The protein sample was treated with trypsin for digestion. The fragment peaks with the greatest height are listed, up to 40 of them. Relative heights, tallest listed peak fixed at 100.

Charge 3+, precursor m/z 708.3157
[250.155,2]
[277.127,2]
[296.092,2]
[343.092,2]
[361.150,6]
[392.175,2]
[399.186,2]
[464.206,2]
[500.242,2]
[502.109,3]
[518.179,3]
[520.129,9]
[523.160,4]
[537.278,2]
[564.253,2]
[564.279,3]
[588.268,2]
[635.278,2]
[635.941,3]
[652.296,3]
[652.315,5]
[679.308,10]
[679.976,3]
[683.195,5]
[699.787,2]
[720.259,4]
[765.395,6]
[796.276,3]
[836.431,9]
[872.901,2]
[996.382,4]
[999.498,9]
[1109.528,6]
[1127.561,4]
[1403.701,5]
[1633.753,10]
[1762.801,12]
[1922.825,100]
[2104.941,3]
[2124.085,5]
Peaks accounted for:
652.315  y5
765.395  y6
836.431  y7
999.498  y8
1127.561  y9
564.279  y9^2
1403.701  y11
1633.753  y13
1762.801  y14
588.268  y14^3
1922.825  y15
679.308  y16^3
361.150  b3
720.259  b6
996.382  b8
635.278  y5-17
1109.528  y9-18
872.901  y14-18^2
520.129  internal C[Carbamidomethyl]EDD
Putative IDs:
  SLC[Carbamidomethyl]EDDYLQYALDMMKK [almost certain]
Formula: C91H143N21O31S3
Error: -7.9 ppm
Intensity explained: 79%
Bond coverage: 10 of 16
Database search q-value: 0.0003
Observed mass: 2121.925 Da
Termini: one end was not made by the enzyme
Residues whose order the peaks leave open: Y7-L8, D13-K17